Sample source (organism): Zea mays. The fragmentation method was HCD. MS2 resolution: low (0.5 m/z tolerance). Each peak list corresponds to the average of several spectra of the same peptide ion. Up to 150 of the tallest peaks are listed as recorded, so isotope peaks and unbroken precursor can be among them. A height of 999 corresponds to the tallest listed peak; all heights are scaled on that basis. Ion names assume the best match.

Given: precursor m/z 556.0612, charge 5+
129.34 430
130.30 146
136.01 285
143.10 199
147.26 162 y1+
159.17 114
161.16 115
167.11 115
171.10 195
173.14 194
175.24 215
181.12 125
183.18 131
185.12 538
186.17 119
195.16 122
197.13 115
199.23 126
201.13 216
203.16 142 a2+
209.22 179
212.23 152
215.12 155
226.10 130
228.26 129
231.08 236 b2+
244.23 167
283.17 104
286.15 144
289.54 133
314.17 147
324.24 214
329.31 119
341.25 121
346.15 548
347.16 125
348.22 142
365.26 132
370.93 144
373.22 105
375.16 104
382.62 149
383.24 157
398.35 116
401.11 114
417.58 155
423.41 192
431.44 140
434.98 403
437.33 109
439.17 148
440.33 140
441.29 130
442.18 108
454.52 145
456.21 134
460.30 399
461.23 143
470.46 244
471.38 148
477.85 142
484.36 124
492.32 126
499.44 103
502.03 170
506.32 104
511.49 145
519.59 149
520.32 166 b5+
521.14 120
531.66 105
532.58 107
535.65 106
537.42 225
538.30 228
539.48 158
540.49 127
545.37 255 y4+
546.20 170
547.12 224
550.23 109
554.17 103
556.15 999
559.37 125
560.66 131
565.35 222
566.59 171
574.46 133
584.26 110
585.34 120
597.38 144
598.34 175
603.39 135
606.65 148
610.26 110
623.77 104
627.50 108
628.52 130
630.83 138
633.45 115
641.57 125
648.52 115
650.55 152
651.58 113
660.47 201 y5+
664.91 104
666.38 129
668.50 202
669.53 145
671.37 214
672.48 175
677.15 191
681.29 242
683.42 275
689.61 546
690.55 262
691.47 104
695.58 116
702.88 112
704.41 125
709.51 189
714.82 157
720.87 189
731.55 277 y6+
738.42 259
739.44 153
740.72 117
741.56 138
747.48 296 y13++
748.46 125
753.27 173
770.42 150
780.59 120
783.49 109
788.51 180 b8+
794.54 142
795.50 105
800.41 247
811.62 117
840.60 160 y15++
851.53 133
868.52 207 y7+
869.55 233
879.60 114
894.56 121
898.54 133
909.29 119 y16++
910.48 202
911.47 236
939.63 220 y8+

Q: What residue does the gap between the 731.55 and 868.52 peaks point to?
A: That is a gap of 136.97, so it matches histidine (H) (residue mass 137.06).

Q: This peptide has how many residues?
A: The peptide is 26 residues long.

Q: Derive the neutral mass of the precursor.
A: By the relation M = (m/z − 1.00728) × 5, M is 2775.270 Da.

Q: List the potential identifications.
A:
* DDTSTPNGTAHSVDPNEVAHADRLEK: very strong, 99%

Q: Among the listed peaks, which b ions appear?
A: b2, b5 and b8.